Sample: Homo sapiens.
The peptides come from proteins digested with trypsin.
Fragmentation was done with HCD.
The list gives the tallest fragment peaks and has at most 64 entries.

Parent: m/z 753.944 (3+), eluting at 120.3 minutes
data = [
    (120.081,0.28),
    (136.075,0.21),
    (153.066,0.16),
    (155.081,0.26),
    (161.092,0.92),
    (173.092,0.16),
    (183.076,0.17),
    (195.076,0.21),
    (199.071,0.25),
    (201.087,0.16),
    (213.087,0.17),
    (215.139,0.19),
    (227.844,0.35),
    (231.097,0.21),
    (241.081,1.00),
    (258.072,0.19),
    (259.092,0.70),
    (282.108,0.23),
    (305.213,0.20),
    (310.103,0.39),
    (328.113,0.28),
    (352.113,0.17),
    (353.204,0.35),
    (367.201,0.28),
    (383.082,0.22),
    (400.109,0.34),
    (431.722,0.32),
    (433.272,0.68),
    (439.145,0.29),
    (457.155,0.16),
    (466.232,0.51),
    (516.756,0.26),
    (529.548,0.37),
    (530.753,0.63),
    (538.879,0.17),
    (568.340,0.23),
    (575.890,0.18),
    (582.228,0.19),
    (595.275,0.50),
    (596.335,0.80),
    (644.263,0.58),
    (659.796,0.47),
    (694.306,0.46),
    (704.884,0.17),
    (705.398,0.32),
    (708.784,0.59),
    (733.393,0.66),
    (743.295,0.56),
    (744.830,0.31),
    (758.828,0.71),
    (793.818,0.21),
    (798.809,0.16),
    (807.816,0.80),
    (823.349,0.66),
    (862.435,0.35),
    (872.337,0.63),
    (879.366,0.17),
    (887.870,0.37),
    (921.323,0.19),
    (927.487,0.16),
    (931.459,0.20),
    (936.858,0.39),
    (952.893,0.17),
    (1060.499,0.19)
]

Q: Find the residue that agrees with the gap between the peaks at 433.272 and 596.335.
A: Observed difference: 163.063. Matching residue: tyrosine (Y). Residue mass: 163.063.

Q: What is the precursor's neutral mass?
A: 2258.810 Da. Working: subtract the proton mass 1.00728 from the m/z, then multiply by 3.

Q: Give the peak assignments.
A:
161.092: y2
433.272: b1
596.335: b2
733.393: b3
367.201: b3++
862.435: b4
431.722: b4++
644.263: b7++
708.784: b8++
921.323: b11++
931.459: b5-H3PO4
466.232: b5-H3PO4++
1060.499: b6-H3PO4
530.753: b6-H3PO4++
595.275: b7-H3PO4++
659.796: b8-H3PO4++
743.295: b9-H3PO4++
807.816: b10-H3PO4++
872.337: b11-H3PO4++
936.858: b12-H3PO4++
568.340: a2
705.398: a3
173.092: internal EA-CO
183.076: internal EA-H2O
201.087: internal EA
231.097: internal EE-CO
241.081: internal EE-H2O
259.092: internal EE
136.075: immonium Y
305.213: tag ion

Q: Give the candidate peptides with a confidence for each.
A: [+304.2071]-QYHES[+79.9663]EEES[+79.9663]EEEEAA, probability 99%

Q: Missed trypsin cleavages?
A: It has none.

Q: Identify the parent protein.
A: Probable RNA-binding protein EIF1AD (EIF1AD, Q8N9N8), residues 151 to 165.

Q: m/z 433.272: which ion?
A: The signal at m/z 433.272 corresponds to b1, namely the first residue (Q), charge 1+.